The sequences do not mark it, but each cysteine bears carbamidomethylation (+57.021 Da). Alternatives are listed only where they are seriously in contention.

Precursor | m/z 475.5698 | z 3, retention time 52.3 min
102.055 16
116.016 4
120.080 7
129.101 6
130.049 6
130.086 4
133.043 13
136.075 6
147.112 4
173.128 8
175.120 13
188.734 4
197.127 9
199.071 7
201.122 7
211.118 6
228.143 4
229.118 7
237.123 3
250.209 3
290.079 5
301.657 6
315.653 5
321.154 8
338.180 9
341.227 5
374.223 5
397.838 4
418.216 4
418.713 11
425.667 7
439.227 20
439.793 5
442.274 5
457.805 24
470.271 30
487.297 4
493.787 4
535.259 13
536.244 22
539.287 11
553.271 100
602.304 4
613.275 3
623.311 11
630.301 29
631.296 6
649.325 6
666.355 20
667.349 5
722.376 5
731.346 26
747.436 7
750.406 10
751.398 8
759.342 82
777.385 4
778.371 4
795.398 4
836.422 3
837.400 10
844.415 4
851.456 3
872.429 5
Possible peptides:
#1 ARLECEINTYR | 0.99
Modified residues: only the fixed ones | Formula: C59H97N19O20S | Calculated mass: 1423.6878 Da | Mass error: -0.2 ppm | Bond coverage: 9 of 10 | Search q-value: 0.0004 | Stretches of unproven order: A1-R2
Annotated peaks:
y1 175.12
y2 338.18
y3 439.23
y4 553.27
y5 666.36
y6 795.40
b2 228.14
b3 341.23
b4 470.27
b5 630.30
b5++ 315.65
b6 759.34
b7 872.43
y2-NH3 321.15
y4-H2O 535.26
y4-NH3 536.24
y5-NH3 649.33
y6-H2O 777.39
y6-NH3 778.37
b2-NH3 211.12
b5-NH3 613.28
a4 442.27
a5 602.30
a6 731.35
internal-EC 290.08
immonium E 102.06
immonium C(cam) 133.04
immonium Y 136.08

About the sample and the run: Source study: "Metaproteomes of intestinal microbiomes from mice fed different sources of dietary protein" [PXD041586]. Conditions of this sample: strain: C57BL/6J; material: feces; treatment: 20% casein protein diet. The digestion used trypsin. Fragmentation: HCD; instrument: Q Exactive HF.